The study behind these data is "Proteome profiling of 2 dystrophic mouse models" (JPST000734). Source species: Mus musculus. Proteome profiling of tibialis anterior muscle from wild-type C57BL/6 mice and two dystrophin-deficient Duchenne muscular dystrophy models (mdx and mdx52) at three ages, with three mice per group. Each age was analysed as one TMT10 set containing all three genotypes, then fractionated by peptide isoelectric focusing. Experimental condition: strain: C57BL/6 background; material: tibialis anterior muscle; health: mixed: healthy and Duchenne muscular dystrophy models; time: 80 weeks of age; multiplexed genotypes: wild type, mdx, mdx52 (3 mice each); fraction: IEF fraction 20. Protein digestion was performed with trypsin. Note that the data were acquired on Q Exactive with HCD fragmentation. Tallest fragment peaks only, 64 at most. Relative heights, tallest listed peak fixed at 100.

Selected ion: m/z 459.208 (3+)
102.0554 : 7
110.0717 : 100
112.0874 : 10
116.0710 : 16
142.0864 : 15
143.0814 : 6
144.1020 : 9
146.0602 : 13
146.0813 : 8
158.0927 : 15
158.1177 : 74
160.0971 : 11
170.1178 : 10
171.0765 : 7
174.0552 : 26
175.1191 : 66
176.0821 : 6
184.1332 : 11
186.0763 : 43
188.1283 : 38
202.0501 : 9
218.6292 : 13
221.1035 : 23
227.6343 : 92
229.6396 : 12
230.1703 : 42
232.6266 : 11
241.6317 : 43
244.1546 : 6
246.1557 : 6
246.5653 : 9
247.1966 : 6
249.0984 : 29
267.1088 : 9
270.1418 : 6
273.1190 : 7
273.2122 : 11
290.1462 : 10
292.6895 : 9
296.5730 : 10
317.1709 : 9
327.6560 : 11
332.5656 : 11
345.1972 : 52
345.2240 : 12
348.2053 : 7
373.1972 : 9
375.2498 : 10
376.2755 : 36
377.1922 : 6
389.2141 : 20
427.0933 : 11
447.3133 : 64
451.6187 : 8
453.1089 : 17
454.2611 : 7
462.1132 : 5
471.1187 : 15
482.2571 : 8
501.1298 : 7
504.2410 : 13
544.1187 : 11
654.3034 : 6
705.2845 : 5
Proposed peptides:
  (tmt)-DHGDW(diox)DVDR [strong]
Formula: C54[13C]4H83N16[15N]O22
Calculated monoisotopic mass: 1374.6003 Da
Cleavages seen: 8 of 8
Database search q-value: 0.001
From protein: Protein CREG1 (Creg1, O88668)
Organism: Mus musculus
Observed mass: 1374.602 Da
Residues whose order the peaks leave open: none
Fragment matches: immonium H (110.0717) | immonium R-NH3 (112.0874) | y(1)-NH3 (158.0927) | y(1) (175.1191) | intact tag (230.1703) | b(2)-H2O 2+ (232.6266) | b(2) 2+ (241.6317) | b(3) 2+ (270.1418) | y(2)-NH3 (273.1190) | y(2) (290.1462) | b(4) 2+ (327.6560) | b(1) (345.1972) | y(3) (389.2141) | a(2) (454.2611) | b(2) (482.2571) | y(4) (504.2410) | b(4) (654.3034) | y(5)-NH3 (705.2845)